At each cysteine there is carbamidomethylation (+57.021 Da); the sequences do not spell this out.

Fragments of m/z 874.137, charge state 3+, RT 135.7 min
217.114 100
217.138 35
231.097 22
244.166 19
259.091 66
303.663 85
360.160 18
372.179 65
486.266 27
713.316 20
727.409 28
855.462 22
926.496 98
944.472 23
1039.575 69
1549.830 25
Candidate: EELIDMLVKPADNILAQLQQNPK (high, 90%)
Modified residues: none
Formula: C115H194N30O37S
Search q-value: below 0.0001
Order taken from the database: I4-K9, P10-I14, L18-Q19, Q20-N21, P22-K23
Annotation: a2 at 231.097; y2 at 244.166; b2 at 259.091; internal-IDM at 360.160; b3 at 372.179; y4 at 486.266; b6-H2O at 713.316; y6 at 727.409; y7 at 855.462; y8 at 926.496; y9 at 1039.575; y14 at 1549.830

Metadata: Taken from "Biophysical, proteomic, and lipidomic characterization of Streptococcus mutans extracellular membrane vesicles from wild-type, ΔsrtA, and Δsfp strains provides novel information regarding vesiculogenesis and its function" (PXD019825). The sample comes from Streptococcus mutans serotype C. Experimental condition: material: cytoplasmic membrane; medium: Terleckyj defined medium; genotype: wild type. Peptides were produced with trypsin as the protease. Which instrument? Q Exactive HF.